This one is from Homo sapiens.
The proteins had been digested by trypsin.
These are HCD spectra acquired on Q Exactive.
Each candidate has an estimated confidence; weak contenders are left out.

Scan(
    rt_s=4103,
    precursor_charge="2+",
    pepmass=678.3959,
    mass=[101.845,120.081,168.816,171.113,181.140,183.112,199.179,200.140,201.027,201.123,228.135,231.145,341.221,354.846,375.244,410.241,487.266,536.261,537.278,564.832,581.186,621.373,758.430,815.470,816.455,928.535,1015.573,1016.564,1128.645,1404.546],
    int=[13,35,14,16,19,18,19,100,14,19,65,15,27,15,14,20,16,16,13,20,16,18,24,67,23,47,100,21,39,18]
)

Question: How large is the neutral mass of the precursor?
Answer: 1354.777 Da, from (m/z − 1.00728) × 2.

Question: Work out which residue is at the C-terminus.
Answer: That is arginine (R).

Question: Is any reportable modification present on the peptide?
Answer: Yep: a heavy SILAC label on R12.

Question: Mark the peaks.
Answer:
181.140	y1
621.373	y5
758.430	y6
815.470	y7
928.535	y8
1015.573	y9
1128.645	y10
564.832	y10^2
228.135	b2
341.221	b3
410.241	b4-18
200.140	a2
171.113	int. LG
183.112	int. LS-18
201.123	int. LS

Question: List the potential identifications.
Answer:
1. NLLSLGHNNIVR(+6.02) (99%)

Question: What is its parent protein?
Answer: Cleavage stimulation factor subunit 1 (CSTF1, Q05048), residues 390 to 401.

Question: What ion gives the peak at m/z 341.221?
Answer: m/z 341.221 is identified as b3, representing the first 3 residues (NLL), charge 1+.

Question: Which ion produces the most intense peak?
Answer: The m/z 200.140 peak is a2, meaning the first 2 residues (NL), charge 1+, minus CO.